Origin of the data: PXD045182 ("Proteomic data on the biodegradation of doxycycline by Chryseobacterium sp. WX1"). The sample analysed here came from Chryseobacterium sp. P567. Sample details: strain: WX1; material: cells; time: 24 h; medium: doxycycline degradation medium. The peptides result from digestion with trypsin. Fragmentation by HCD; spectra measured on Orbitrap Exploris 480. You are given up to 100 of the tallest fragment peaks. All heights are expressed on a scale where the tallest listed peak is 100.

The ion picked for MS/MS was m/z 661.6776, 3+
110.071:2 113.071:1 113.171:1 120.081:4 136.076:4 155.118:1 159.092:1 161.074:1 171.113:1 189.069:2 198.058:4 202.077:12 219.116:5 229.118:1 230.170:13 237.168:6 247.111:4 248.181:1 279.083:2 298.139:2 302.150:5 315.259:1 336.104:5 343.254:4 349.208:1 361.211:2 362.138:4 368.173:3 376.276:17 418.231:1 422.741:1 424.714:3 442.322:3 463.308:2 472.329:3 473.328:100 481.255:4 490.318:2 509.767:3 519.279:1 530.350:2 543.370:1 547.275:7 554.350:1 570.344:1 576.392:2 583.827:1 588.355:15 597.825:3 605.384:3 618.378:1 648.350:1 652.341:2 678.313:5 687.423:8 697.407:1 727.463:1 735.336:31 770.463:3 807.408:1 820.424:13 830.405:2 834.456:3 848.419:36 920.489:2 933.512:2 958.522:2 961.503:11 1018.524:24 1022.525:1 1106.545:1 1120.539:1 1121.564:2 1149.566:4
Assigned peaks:
376.276,y1 +K(tmt)
473.328,y2 +P
237.168,y2++
588.355,y3 +D
687.423,y4 +V
834.456,y5 +M(ox)
1022.525,y7 +GM
361.211,b1 +(tmt)-M
418.231,b2 +G
547.275,b3 +E
678.313,b4 +M
735.336,b5 +G
848.419,b6 +L
961.503,b7 +L
1018.524,b8 +G
1149.566,b9 +M
570.344,y3-H2O
770.463,y5-CH4SO
958.522,y7-CH4SO
830.405,b6-H2O
519.279,a3
820.424,a6
933.512,a7
1121.564,a9
161.074,internal MG-CO
171.113,internal GL
189.069,internal MG
219.116,internal M(ox)V-CO
247.111,internal M(ox)V
279.083,internal MM(ox)
302.150,internal MGL
336.104,internal GMM(ox)
362.138,internal M(ox)VD
230.170,cleaved tag
Candidate: (tmt)-MGEMGLLGMM(ox)VDPK(tmt)
Match confidence: 98%
Share of listed intensity explained: 79%; Cleavages seen: 13 of 13; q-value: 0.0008; Neutral mass: 1982.011 Da; Order not shown by the fragments: none